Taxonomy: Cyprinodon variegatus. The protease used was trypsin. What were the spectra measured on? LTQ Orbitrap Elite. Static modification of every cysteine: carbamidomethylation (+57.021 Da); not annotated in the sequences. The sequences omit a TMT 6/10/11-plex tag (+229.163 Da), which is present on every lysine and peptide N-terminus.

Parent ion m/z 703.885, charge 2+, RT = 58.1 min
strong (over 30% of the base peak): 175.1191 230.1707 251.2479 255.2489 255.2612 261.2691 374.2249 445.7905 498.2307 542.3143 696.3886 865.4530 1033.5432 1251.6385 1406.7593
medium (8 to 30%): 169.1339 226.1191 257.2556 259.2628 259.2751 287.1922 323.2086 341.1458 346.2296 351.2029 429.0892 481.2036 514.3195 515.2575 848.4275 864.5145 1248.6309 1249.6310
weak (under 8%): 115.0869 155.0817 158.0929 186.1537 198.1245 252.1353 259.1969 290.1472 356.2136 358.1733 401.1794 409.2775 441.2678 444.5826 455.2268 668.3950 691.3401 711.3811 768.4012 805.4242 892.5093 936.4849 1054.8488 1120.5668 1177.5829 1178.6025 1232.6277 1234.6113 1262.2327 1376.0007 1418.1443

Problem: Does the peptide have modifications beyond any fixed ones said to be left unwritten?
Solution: No, none to report.

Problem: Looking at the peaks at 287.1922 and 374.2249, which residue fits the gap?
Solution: A difference of 87.0327 is observed; it matches serine (S), residue mass 87.0320.

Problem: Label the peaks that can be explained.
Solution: 158.0929 y1-NH3, 175.1191 y1, 226.1191 internal-APG, 230.1707 tag ion, 252.1353 internal-PGP, 259.1969 a1, 287.1922 b1, 290.1472 y2, 341.1458 internal-PQD, 346.2296 a2, 351.2029 internal-PGPV, 356.2136 b2-H2O, 374.2249 b2, 401.1794 y3-NH3, 498.2307 y4-NH3, 514.3195 a4, 515.2575 y4, 542.3143 b4, 668.3950 a6, 696.3886 b6, 711.3811 y6, 768.4012 y7, 848.4275 y8-NH3, 864.5145 a8, 865.4530 y8, 892.5093 b8, 936.4849 y9, 1033.5432 y10, 1120.5668 y11, 1406.7593 prec

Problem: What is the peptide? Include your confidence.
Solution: GSPAPGPVPQDR (near certain)

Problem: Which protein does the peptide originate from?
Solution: Glutathione S-transferase omega (A0A3Q2DA87), residues 10 to 21.

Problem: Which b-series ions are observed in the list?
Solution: b1, b2, b4, b6 and b8.

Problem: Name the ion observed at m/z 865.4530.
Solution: m/z 865.4530 is assigned as y8, that is, the last 8 residues (PGPVPQDR), charge 1+.

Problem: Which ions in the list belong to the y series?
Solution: y1, y2, y4, y6, y7, y8, y9, y10 and y11.